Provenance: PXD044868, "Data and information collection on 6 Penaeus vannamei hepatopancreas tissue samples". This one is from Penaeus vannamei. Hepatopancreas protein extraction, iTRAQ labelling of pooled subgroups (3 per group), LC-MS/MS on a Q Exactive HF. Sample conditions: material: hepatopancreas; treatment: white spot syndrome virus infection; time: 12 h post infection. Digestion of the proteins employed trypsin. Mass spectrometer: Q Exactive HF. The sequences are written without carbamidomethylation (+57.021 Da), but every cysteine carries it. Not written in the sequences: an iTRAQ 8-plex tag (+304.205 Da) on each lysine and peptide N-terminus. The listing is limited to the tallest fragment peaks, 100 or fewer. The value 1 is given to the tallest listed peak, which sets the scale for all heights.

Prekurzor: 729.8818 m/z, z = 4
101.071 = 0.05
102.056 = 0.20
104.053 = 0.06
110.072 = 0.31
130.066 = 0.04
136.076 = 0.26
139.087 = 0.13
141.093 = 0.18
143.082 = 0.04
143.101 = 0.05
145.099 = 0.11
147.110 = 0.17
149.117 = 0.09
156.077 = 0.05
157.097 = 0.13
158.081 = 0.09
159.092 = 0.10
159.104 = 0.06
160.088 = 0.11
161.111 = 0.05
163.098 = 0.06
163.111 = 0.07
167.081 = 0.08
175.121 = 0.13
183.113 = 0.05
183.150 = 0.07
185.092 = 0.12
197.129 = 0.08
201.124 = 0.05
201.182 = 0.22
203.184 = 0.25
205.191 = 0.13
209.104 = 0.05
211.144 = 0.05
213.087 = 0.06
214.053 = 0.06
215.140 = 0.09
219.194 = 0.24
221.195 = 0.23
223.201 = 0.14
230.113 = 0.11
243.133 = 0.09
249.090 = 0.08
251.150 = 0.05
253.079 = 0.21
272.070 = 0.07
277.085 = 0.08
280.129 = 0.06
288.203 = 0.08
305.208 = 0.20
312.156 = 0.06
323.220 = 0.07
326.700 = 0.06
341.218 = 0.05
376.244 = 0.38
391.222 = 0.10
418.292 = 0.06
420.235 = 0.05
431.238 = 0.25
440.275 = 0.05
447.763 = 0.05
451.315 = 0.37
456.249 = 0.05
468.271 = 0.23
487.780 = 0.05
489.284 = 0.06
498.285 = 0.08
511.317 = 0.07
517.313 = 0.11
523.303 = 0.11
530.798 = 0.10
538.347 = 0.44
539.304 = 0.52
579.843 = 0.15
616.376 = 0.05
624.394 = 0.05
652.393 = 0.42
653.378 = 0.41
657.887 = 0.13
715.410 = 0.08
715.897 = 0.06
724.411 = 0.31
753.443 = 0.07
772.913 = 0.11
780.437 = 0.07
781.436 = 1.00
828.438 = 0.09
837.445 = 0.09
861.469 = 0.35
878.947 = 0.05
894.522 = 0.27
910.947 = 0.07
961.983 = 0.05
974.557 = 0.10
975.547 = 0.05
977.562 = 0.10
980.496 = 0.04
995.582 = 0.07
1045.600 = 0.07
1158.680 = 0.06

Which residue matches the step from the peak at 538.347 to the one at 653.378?
gap=115.031; residue=asparagine (N) with deamidation; residue mass=115.027

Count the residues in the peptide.
Length: 21 residues.

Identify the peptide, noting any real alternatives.
* AYIEITTM(+15.99)EDDGVLAIHAN(+0.98)SK (99%)

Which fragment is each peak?
102.056 [E immonium], 104.053 [M immonium], 110.072 [H immonium], 136.076 [Y immonium], 157.097 [internal GV], 197.129 [internal IT-H2O], 209.104 [internal HA], 215.140 [internal IT], 243.133 [internal IE], 249.090 [internal TM(+15.99)], 251.150 [internal IH], 277.085 [internal M(+15.99)E], 341.218 [internal GVLA], 376.244 [b1], 431.238 [y5++], 451.315 [y1], 487.780 [y6++], 511.317 [a2], 523.303 [y7++], 538.347 [y2], 539.304 [b2], 579.843 [y8++], 624.394 [a3], 652.393 [b3], 653.378 [y3], 657.887 [y10++], 715.410 [y11++], 724.411 [y4], 753.443 [a4], 772.913 [y12++], 781.436 [b4], 828.438 [y13-H2O++], 837.445 [y13++], 861.469 [y5], 878.947 [y14-CH4SO++], 894.522 [b5], 910.947 [y14++], 974.557 [y6], 977.562 [b6-H2O], 995.582 [b6], 1045.600 [y7], 1158.680 [y8]